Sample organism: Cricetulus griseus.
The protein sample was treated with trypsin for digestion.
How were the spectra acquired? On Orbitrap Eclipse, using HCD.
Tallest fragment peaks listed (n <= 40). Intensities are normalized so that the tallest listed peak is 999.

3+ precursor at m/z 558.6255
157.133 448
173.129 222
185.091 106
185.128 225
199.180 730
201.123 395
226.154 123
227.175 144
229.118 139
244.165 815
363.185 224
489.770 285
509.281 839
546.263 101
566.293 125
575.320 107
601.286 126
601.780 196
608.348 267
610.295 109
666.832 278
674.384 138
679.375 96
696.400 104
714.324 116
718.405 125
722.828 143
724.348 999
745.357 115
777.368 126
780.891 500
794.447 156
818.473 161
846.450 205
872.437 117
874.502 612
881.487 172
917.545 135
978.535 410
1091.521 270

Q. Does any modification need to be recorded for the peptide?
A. No, none.

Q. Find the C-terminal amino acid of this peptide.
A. Lysine, K.

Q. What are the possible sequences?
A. LLDLQGEKDALDSEK
Confidence: 99%

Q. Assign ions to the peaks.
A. [(363.185, "y3"), (777.368, "y7"), (1091.521, "y10"), (546.263, "y10^2"), (610.295, "y11^2"), (666.832, "y12^2"), (724.348, "y13^2"), (780.891, "y14^2"), (227.175, "b2"), (601.286, "y11-H2O^2"), (601.780, "y11-NH3^2"), (199.180, "a2")]

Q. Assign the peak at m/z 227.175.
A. Peak m/z 227.175 -> b2: the first 2 residues (LL), charge 1+.

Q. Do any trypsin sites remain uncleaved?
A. 1, located after K8.